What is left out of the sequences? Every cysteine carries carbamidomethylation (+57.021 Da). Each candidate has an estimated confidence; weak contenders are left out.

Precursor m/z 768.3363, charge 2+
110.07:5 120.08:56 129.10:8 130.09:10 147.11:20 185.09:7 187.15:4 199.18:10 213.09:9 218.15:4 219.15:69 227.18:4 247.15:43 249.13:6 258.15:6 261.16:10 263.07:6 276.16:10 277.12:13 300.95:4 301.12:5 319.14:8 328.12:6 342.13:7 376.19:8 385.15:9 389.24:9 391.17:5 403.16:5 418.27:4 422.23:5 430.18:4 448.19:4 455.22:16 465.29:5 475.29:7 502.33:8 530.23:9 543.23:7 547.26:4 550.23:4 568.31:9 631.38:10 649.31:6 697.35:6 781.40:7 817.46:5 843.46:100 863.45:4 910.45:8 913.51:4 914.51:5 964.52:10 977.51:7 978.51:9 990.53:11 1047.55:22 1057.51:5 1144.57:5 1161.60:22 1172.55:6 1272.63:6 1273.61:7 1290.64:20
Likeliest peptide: TDM(+15.99)DFETMMSLAK (secure)
Modified residues: oxidation on M3; Elemental formula: C63H102N14O24S3; Calculated mass: 1534.6354 Da; Intensity explained: 17%; Neutral mass: 1534.658 Da
Peak assignments: 120.08 immonium F, 129.10 y1-18, 130.09 y1-17, 147.11 y1, 218.15 y2, 418.27 y4, 781.40 y7, 910.45 y8, 1057.51 y9, 1172.55 y10
Probable second peptide in the scan: VFENGFPDELIEK [z=2] - 247.15 b2, 276.16 y2, 376.19 b3, 389.24 y3, 502.33 y4, 547.26 b5, 843.46 y7, 990.53 y8, 1047.55 y9, 1161.60 y10, 1290.64 y11

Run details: The sample: material: bacterial cells; medium: meat simulation medium; time: exponential growth phase. For digestion, trypsin was used. The spectra come from Q Exactive HF-X, and fragmentation was by HCD.